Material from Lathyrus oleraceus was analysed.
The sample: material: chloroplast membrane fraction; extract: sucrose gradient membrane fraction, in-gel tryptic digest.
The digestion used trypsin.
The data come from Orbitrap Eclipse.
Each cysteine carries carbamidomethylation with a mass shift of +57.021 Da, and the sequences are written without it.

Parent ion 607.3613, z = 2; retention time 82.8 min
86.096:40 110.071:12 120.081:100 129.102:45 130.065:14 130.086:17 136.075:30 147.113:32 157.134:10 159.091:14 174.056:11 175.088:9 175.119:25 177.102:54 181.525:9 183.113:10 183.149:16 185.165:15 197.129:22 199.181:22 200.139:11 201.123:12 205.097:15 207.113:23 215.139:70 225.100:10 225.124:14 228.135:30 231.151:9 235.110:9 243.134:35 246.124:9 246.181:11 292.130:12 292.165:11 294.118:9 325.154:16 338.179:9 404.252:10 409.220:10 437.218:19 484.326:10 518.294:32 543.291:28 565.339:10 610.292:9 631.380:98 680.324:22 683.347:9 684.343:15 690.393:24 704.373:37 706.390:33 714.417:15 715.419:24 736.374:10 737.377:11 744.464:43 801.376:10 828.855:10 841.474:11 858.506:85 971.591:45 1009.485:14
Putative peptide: ELLNILNSAVK
Est. probability: 99%
Theoretical neutral mass: 1212.7078 Da; Precursor mass error: +0.2 ppm; Species: Pisum sativum
Peaks accounted for: 86.096 L/I immonium, 129.102 y1-H2O, 130.086 y1-NH3, 147.113 y1, 215.139 a2, 225.124 b2-H2O, 243.134 b2, 246.181 y2, 404.252 y4, 518.294 y5, 565.339 b5-H2O, 631.380 y6, 744.464 y7, 841.474 y8-NH3, 858.506 y8, 971.591 y9